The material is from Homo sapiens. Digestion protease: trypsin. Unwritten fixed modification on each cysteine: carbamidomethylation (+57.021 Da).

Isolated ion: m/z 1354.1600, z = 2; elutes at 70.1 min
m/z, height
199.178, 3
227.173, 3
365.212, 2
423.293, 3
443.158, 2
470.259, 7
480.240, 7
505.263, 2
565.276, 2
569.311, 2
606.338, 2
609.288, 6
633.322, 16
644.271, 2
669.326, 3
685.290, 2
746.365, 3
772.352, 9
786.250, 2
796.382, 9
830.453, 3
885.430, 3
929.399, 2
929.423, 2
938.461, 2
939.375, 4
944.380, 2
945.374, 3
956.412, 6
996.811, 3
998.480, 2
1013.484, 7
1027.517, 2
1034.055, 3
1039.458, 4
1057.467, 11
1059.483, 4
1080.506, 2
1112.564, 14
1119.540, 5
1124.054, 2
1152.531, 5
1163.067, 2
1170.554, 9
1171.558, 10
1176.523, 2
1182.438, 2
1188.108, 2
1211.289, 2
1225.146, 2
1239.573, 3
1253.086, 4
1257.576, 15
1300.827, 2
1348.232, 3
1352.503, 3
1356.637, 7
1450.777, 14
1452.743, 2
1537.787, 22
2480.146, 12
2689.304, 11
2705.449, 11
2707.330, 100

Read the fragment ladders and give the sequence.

Precursor (2+) at m/z 1354.1600: neutral mass 2706.305 Da.

In the y series, reading runs from the C-terminus and begins at water plus a proton (19.018):
y? 365.212: +346.194 = an unassigned stretch
y? 480.240: +115.028 = D
y? 609.288: +129.048 = E
y? 772.352: +163.064 = Y
y? 885.430: +113.078 = L/I
y? 1013.484: +128.054 = Q
y? 1112.564: +99.080 = V
y? 1450.777: +338.213 = an unassigned stretch
Remaining mass between the last y ion and MH+: 1256.54 = an unassigned stretch

From the N-terminus, the b series, with one proton (1.007) as its origin:
b2 227.173: +226.166 = perhaps L/I + L/I
b4 470.259: +243.086 = a gap (could be D + Q, or E + N, or G + W, in either order)
b5 633.322: +163.063 = Y
b6 796.382: +163.060 = Y
b7 956.412: +160.030 = C(+57.02)
b8 1057.467: +101.055 = T
b9 1170.554: +113.087 = L/I
b10 1257.576: +87.022 = S

Putting the steps together: (226.166 Da)(243.086 Da)YYCTLS(338.213 Da)VQLYED(346.194 Da). This is not a full sequence. I and L are not distinguished.

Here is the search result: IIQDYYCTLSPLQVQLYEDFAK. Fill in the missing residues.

226.166 = II (calculated 226.168)
243.086 = QD (calculated 243.086)
338.213 = PLQ (calculated 338.195)
346.194 = FAK (calculated 346.200)
Calculated mass 2706.325 Da; observed 2706.305 Da.

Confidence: 99%
Annotated peaks: y3 at 365.212, y4 at 480.240, y5 at 609.288, y6 at 772.352, y7 at 885.430, y8 at 1013.484, y9 at 1112.564, y12 at 1450.777, y13 at 1537.787, y18 2+ at 1119.540, b2 at 227.173, b4 at 470.259, b5 at 633.322, b6 at 796.382, b7 at 956.412, b8 at 1057.467, b9 at 1170.554, b10 at 1257.576, b7-NH3 at 939.375, b8-H2O at 1039.458, b9-H2O at 1152.531, b10-H2O at 1239.573, a2 at 199.178, precursor at 2707.330, b9 isotope at 1171.558